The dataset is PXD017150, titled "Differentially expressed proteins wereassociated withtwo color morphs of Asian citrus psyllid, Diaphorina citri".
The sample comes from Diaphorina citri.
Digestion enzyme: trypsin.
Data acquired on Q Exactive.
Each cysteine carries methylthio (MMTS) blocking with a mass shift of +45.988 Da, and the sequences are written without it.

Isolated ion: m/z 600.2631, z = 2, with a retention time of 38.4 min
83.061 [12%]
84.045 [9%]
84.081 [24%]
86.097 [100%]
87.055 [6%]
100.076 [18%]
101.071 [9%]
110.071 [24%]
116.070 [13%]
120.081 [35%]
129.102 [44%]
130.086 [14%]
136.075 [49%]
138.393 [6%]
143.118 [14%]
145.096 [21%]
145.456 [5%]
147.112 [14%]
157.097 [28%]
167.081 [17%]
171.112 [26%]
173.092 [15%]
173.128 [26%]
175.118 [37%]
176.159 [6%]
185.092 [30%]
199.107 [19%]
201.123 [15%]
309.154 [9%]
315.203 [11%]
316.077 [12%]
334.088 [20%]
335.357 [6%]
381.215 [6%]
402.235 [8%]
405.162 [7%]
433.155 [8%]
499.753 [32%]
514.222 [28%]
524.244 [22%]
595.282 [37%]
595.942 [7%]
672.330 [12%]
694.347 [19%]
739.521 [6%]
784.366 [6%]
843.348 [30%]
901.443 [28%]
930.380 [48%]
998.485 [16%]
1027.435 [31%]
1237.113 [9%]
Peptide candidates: {"ATPSCVAFSDR": 0.99}
Modifications: only the fixed ones
Chemical formula: C49H78N14O17S2
Monoisotopic mass: 1198.5111 Da
Mass error: +0.5 ppm
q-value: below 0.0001
Protein match: Heat shock 70 kDa protein 4 (LOC103510885, A0A3Q0IWK1)
Organism: Diaphorina citri
Precursor neutral mass: 1198.512 Da
Matched peaks: y8 at 930.38, y5 at 595.28, y1 at 175.12, Imm-F at 120.08, y9 at 1027.44, y7 at 843.35, y9++ at 514.22, y4 at 524.24, a2 at 145.10, PSC internal at 334.09, y6 at 694.35, b2 at 173.09, PSC-H2O internal at 316.08, PSCV internal at 433.16
Probably mixed in: LSPTQGFSSFK, 2+, precursor 599.81. Ions: y1 at 147.11, b2 at 201.12, y3 at 381.22, y6 at 672.33, y8 at 901.44, y9 at 998.49